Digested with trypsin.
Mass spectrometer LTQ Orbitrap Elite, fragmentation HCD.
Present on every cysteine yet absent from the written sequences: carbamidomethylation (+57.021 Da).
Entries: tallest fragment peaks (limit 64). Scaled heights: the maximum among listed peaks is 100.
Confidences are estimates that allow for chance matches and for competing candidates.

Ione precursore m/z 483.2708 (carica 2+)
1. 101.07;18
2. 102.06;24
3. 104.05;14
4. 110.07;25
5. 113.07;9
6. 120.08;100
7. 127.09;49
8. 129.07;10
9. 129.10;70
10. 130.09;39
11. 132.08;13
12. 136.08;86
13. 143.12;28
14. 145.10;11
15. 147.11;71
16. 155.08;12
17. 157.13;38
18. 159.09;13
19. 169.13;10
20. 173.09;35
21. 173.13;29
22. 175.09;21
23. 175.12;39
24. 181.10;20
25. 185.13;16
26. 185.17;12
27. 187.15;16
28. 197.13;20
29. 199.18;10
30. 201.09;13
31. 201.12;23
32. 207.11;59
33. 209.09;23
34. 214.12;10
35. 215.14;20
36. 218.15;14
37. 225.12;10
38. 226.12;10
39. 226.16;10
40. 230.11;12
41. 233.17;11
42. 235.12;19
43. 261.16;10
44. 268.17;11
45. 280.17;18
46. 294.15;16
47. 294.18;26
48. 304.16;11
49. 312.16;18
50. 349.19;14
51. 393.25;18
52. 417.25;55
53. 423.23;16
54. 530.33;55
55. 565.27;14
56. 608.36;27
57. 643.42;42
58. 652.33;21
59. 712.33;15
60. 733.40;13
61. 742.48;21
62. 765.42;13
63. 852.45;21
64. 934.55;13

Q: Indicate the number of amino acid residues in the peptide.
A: The peptide has 8 residues.

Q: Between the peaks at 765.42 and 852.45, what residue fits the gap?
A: The spacing of 87.03 matches serine (S), whose residue mass is 87.03.

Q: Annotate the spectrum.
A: 147.11 y(1) +K | 423.23 y(3) +FE | 652.33 y(5) +TQ | 765.42 y(6) +L | 852.45 y(7) +S | 201.12 b(2) +LS | 129.10 y(1)-H2O | 130.09 y(1)-NH3 | 173.13 a(2) | 101.07 immonium Q | 102.06 immonium E | 120.08 immonium F

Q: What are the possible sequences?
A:
* LSLTQFEK (prob. 98%)

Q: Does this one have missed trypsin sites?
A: Zero.

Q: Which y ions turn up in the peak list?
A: y1, y3, y5, y6 and y7.

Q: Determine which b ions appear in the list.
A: b2.

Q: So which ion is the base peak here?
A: m/z 120.08: immonium F, the immonium ion of phenylalanine.